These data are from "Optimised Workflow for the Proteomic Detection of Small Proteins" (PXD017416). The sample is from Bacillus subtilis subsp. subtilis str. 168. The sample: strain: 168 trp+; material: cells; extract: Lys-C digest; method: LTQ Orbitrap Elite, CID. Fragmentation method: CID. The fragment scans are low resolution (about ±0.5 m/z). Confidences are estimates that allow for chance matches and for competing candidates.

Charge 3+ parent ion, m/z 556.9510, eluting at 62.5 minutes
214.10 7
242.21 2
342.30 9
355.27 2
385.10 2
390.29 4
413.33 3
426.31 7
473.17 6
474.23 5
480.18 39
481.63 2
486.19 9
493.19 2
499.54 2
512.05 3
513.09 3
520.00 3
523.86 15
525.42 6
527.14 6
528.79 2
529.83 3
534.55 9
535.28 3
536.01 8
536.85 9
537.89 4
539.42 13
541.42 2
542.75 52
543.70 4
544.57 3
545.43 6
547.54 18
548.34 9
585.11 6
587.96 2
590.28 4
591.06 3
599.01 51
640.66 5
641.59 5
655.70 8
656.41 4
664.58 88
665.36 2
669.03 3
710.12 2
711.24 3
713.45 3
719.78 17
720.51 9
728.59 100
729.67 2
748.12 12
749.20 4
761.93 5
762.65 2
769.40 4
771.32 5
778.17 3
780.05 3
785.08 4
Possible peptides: {"(+43.01)-GIQMASRLNQHGWK": "probable, 85%"}
Modified residues: carbamylation on the N-terminus
Molecular formula: C71H113N25O20S
Theoretical neutral mass: 1667.8314 Da
Matched intensity: 45%
Bond coverage: 5 of 13
Precursor neutral mass: 1667.831 Da
Annotated peaks:
ion	m/z
b2	214.10
b3	342.30
y3	390.29
b4	473.17
y12^3	486.19
y13^3	523.86
y10^2	599.01
y11^2	664.58
y12^2	728.59